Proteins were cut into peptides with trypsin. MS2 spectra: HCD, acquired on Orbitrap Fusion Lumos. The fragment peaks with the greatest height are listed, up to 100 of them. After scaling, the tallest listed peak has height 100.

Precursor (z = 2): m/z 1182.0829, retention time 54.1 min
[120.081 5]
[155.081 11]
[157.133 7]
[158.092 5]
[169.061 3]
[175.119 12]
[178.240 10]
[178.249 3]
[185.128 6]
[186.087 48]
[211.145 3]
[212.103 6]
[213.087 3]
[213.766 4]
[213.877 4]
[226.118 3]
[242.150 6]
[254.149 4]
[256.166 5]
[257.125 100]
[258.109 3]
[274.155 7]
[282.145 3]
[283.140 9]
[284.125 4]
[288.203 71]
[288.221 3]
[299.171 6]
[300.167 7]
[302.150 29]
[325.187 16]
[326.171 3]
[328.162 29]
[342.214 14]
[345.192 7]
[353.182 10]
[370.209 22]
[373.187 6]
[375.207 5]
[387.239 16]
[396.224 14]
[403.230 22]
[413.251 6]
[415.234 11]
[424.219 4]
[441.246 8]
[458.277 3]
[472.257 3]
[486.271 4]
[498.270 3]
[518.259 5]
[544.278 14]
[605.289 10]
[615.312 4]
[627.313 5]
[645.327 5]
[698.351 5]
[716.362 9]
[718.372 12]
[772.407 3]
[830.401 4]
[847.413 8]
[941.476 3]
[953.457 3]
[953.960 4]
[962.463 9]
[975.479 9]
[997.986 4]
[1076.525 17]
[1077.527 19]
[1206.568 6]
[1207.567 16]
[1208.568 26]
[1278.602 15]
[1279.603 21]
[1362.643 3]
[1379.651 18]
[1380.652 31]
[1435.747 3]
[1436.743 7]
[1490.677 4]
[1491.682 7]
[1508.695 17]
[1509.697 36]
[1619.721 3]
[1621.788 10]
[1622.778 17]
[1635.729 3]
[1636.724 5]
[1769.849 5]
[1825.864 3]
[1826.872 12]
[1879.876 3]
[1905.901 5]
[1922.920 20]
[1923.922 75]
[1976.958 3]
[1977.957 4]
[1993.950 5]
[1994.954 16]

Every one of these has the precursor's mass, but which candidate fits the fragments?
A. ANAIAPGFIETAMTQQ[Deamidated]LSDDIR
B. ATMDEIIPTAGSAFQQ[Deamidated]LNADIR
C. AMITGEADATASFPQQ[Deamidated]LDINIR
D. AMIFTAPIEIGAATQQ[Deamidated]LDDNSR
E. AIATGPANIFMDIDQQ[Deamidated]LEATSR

Answer: A, ANAIAPGFIETAMTQQ[Deamidated]LSDDIR. b and y ions matched in the spectrum: 21 for A, 3 for B, 3 for C, 1 for D and 4 for E.

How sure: 90%
Other possibilities: ANAIAPGFIETAMTQ[Deamidated]QLSDDIR, 5%
Matched peaks under the best match: 257.125 (b3) | 288.203 (y2) | 186.087 (b2) | 1380.652 (y12 isotope) | 302.150 (PGF internal) | 403.230 (y3) | 370.209 (b4) | 1279.603 (y11 isotope) | 1922.920 (y17) | 1077.527 (y9 isotope) | 1379.651 (y12) | 1622.778 (y14 isotope) | 1076.525 (y9) | 1508.695 (y13) | 1207.567 (y10) | 1278.602 (y11) | 342.214 (a4) | 544.278 (PGFIE internal) | 718.372 (y6) | 175.119 (y1) | 155.081 (PG internal) | 415.234 (PGFI internal) | 1621.788 (y14) | 605.289 (y5) | 353.182 (b4-NH3) | 975.479 (y8) | 847.413 (y7) | 441.246 (b5) | 157.133 (AI-CO internal) | 373.187 (APGF internal) | 299.171 (NAI internal) | 185.128 (AI internal) | 413.251 (a5) | 645.327 (PGFIET internal) | 256.166 (AIA internal) | 120.081 (imm F) | 1993.950 (y18) | 158.092 (a2) | 518.259 (y4) | 1905.901 (y17-NH3) | 953.960 (y17-NH3 2+ isotope) | 1490.677 (y13-H2O) | 424.219 (b5-NH3) | 1825.864 (y16) | 953.457 (y17-NH3 2+) | 258.109 (QQ[Deamidated] internal) | 226.118 (APG internal) | 169.061 (b2-NH3)